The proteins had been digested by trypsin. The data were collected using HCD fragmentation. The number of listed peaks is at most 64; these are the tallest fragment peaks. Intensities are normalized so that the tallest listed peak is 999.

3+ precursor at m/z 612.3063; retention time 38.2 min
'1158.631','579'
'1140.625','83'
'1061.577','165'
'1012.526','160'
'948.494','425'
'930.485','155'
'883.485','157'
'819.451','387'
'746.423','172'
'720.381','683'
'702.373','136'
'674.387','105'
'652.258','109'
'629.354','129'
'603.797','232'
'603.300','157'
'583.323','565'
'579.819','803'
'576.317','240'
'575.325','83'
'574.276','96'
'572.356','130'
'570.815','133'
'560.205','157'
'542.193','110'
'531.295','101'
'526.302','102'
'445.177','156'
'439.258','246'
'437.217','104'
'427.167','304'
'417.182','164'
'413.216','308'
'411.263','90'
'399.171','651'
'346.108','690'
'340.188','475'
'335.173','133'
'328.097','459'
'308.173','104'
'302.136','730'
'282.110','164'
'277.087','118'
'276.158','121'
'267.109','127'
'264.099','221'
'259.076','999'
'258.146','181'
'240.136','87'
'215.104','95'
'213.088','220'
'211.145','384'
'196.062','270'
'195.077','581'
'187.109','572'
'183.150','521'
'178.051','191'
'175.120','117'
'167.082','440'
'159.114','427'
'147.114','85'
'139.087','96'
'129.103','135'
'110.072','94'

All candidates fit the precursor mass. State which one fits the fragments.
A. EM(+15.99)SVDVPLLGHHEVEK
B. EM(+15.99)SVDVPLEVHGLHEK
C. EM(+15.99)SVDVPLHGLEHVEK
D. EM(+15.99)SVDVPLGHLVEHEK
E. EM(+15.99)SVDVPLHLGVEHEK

EM(+15.99)SVDVPLEVHGLHEK, option B. Matched b and y fragment ions: 9 for A, 14 for B, 9 for C, 10 for D and 10 for E.

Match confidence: 99%
Marked peaks: y1 (147.114), y2 (276.158), y3 (413.216), y4 (526.302), y5 (583.323), y6 (720.381), y7 (819.451), y8 (948.494), y9 (1061.577), y9++ (531.295), y10 (1158.631), y10++ (579.819), y11++ (629.354), b2 (277.087), y1-H2O (129.103), y2-H2O (258.146), y6-H2O (702.373), y8-H2O (930.485), y10-H2O (1140.625), y10-H2O++ (570.815), b2-CH4SO (213.088), b2-H2O (259.076), b3-H2O (346.108), b4-H2O (445.177), b5-H2O (560.205), internal SV-CO (159.114), internal PL-CO (183.150), internal SV (187.109), internal PL (211.145), internal VD (215.104), internal HE (267.109), internal SVD (302.136), internal HGL (308.173), internal PLE (340.188), internal GLHE (437.217), internal VPLE (439.258), internal PLEVH (576.317), immonium H (110.072)